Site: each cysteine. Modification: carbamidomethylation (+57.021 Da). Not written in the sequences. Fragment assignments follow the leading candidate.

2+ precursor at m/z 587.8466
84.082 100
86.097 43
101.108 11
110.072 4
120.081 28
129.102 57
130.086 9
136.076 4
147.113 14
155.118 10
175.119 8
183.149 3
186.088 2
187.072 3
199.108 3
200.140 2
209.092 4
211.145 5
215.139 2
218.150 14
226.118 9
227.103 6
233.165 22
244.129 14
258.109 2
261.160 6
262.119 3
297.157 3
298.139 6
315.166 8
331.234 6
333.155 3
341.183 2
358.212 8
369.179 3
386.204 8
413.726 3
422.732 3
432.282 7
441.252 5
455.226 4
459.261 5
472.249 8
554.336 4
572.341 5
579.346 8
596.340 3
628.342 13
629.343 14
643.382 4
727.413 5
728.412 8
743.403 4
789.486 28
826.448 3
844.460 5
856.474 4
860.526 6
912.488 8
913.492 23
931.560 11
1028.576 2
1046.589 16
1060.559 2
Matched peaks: 147.113 y1 +K | 218.150 y2 +A | 331.234 y3 +L | 432.282 y4 +T | 579.346 y5 +F | 789.486 y7 +PL | 860.526 y8 +A | 931.560 y9 +A | 1046.589 y10 +D | 244.129 b2 +KD | 315.166 b3 +A | 386.204 b4 +A | 596.340 b6 +PL | 743.403 b7 +F | 844.460 b8 +T | 422.732 b8++ | 1028.576 b10 +LA | 129.102 y1-H2O | 130.086 y1-NH3 | 200.140 y2-H2O | 226.118 b2-H2O | 227.103 b2-NH3 | 297.157 b3-H2O | 298.139 b3-NH3 | 369.179 b4-NH3 | 826.448 b8-H2O | 413.726 b8-H2O++ | 101.108 a1 | 183.149 PL-CO internal | 187.072 DA internal | 211.145 PL internal | 215.139 TL internal | 258.109 DAA internal | 358.212 PLF internal | 459.261 PLFT internal | 572.341 PLFTL internal | 643.382 PLFTLA internal | 84.082 immonium K-NH3 | 86.097 immonium L/I | 120.081 immonium F
ID: KDAAPLFTLAK (0.99)
Chemical formula: C55H91N13O15
Monoisotopic mass: 1173.6758 Da
Mass error: +2.5 ppm
Explained intensity: 74%
Backbone bonds with an ion: 9 of 10
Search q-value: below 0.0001
Protein match: DofB protein (dofB, Q1D4M7)
Position in protein: 133-143
Further peaks fit a co-eluting peptide: LFGGAVGVPAER, charge 2, m/z 586.83; its peaks: 175.119 y1 | 261.160 b2 | 472.249 y4 | 628.342 y6 | 727.413 y7 | 912.488 y10

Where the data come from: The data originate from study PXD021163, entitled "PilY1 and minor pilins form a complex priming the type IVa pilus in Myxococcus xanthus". Sample species: Myxococcus xanthus DK 1622. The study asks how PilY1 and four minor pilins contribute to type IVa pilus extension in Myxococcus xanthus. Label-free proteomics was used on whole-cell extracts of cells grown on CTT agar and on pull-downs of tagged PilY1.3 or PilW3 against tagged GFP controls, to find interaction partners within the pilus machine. enzyme=trypsin. What were the spectra measured on? Q Exactive.